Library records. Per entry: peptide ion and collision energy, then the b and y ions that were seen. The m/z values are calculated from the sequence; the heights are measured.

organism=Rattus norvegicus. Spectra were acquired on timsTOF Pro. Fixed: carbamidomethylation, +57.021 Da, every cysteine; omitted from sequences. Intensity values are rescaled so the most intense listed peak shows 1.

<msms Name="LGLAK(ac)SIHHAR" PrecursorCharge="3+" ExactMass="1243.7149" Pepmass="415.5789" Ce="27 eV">
<masses>246.156 260.641 284.197 360.699 383.215 445.751 481.270 520.274 537.812 566.323 633.358 720.390 725.456 862.515 890.495 961.533</masses>
<heights>0.47 0.42 0.35 0.38 0.42 0.52 1.00 0.48 0.46 0.58 0.37 0.84 0.50 0.45 0.14 0.31</heights>
<ion>"y2+" "y4++" "b3+" "y6++" "y3+" "y7++" "y8++" "y4+" "y9++" "y10++" "y5+" "y6+" "b7+" "b8+" "y7+" "y8+"</ion>
</msms>

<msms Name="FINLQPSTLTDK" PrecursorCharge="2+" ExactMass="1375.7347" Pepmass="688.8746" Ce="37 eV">
<masses>261.160 262.140 363.187 375.203 476.271 488.287 577.319 616.345 664.351 713.398 761.404 889.463 1002.547 1014.562 1116.589 1229.674</masses>
<heights>0.10 0.11 0.10 0.38 0.10 0.22 0.13 0.14 0.10 0.08 1.00 0.20 0.08 0.03 0.09 0.06</heights>
<ion>"b2+" "y2+" "y3+" "b3+" "y4+" "b4+" "y5+" "b5+" "y6+" "b6+" "y7+" "y8+" "y9+" "b9+" "y10+" "y11+"</ion>
</msms>

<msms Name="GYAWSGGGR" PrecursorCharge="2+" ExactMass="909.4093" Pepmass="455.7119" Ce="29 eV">
<masses>221.092 289.162 292.129 346.183 433.215 478.208 565.241 619.295 690.332</masses>
<heights>0.17 0.14 0.15 0.34 1.00 0.09 0.08 0.75 0.98</heights>
<ion>"b2+" "y3+" "b3+" "y4+" "y5+" "b4+" "b5+" "y6+" "y7+"</ion>
</msms>

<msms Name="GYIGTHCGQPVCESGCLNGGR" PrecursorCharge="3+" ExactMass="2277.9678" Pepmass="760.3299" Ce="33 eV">
<masses>221.092 334.176 367.174 403.205 487.711 492.245 516.289 536.237 555.227 585.772 653.287 665.787 676.320 733.341 773.824 789.335 802.335 820.373 846.356 882.350 944.896 949.416 973.407 974.415 995.914 1109.446 1111.480 1170.536 1305.567 1546.641</masses>
<heights>0.67 0.24 0.53 0.53 0.60 0.24 0.35 0.50 0.34 0.81 1.00 0.39 0.41 0.37 0.50 0.32 0.52 0.84 0.31 0.41 0.28 0.21 0.29 0.82 0.61 0.39 0.06 0.34 0.39 0.40</heights>
<ion>"b2+" "b3+" "y7++" "y4+" "b9++" "b5+" "y5+" "b10++" "y10++" "b11++" "y12++" "b12++" "y6+" "y7+" "b14++" "b7+" "b15++" "y8+" "b8+" "b16++" "y17++" "y9+" "y18++" "b9+" "b18++" "y10+" "y20++" "b11+" "y12+" "b14+"</ion>
</msms>

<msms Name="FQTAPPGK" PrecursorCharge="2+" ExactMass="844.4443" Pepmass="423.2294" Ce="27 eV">
<masses>204.134 276.134 301.187 377.182 398.240 448.219 469.277 570.325 698.383</masses>
<heights>0.21 0.09 0.28 0.12 0.67 0.20 0.42 1.00 0.12</heights>
<ion>"y2+" "b2+" "y3+" "b3+" "y4+" "b4+" "y5+" "y6+" "y7+"</ion>
</msms>